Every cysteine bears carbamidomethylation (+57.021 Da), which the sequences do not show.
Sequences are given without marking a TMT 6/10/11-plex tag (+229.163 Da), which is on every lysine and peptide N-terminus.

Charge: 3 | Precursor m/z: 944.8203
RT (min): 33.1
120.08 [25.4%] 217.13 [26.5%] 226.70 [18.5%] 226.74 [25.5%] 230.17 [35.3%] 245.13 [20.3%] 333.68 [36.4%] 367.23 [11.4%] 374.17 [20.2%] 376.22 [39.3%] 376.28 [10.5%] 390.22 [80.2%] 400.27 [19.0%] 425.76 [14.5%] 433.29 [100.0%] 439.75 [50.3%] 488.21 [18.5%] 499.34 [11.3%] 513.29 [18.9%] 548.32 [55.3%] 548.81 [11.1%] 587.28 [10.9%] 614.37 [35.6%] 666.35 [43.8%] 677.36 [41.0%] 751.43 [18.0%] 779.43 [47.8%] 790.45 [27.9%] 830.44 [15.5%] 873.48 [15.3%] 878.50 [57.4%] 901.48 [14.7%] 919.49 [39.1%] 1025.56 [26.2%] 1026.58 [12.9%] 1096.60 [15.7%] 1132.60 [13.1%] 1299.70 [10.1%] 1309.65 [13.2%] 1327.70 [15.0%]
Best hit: HAGGNIVFASGSPFENVELEN(+0.98)GK - very strong
Modified residues: deamidation on N21
Calculated monoisotopic mass: 2831.4496 Da
Share of listed intensity explained: 79%
Neutral mass: 2831.439 Da
Order not fixed by the main ion series: A2-N5, S10-E15, N16-V17
Assigned peaks: y2 (433.29) | b6++ (390.22) | b7 (878.50) | y3 (548.32) | b7++ (439.75) | b6 (779.43) | b5 (666.35) | y4 (677.36) | y6 (919.49) | b5++ (333.68) | cleaved tag (230.17) | y5 (790.45) | PF-CO internal (217.13) | b8 (1025.56) | F immonium (120.08) | PF internal (245.13) | PFE internal (374.17) | b8++ (513.29) | PFEN internal (488.21) | a6 (751.43) | b9 (1096.60) | y6-H2O (901.48) | y8 (1132.60) | b8 13C (1026.58) | b1 (367.23) | b9++ (548.81) | PFENV internal (587.28) | y1 (376.28)

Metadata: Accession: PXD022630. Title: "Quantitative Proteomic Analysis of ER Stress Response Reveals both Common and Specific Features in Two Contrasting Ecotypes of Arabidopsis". The analysed material came from Arabidopsis thaliana. The sample: material: whole seedlings. Enzyme used for proteolysis: trypsin. Fragmentation by HCD; spectra measured on Q Exactive.